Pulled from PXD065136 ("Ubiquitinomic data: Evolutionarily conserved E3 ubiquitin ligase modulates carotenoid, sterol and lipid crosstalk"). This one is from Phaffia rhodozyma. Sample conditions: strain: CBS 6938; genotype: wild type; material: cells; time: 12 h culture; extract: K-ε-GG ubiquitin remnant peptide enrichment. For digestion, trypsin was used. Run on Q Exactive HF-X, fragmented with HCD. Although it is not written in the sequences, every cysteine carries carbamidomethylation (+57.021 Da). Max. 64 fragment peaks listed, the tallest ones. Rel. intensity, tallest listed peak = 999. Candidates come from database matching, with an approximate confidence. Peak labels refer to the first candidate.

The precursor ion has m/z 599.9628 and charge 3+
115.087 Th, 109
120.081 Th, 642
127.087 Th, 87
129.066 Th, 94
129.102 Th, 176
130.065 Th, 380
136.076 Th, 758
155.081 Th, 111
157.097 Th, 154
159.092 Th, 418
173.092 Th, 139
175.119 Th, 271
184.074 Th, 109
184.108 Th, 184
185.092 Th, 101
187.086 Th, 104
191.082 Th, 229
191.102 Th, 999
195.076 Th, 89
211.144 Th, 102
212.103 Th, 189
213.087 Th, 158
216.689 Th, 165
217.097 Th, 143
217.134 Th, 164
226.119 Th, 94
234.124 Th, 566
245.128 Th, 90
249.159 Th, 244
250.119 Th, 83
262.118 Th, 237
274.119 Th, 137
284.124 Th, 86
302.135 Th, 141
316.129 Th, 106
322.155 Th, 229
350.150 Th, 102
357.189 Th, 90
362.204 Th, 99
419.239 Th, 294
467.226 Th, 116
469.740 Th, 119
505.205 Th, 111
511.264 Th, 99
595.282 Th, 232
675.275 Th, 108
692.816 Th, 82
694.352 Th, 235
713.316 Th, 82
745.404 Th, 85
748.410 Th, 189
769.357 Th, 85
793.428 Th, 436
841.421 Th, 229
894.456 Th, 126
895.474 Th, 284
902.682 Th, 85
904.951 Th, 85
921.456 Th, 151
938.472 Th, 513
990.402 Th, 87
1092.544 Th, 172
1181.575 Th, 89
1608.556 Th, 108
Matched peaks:
ion	m/z
y1	175.119
y3	467.226
y4	595.282
y5	694.352
y6	841.421
y7	938.472
y7++	469.740
y9	1092.544
b2	350.150
a2	322.155
internal K[GG]NPG	511.264
Imm-F	120.081
Imm-Y	136.076
Imm-W	159.092
Hits:
1. YWK[GG]NPGPFVQYER | confident, 99%
Molecular formula: C85H116N22O22
Calculated mass: 1796.8635 Da
Matched intensity: 33%
Measured neutral mass: 1796.867 Da
Stretches of unproven order: Y1-W2, K3-N4, P5-G6, Y11-E12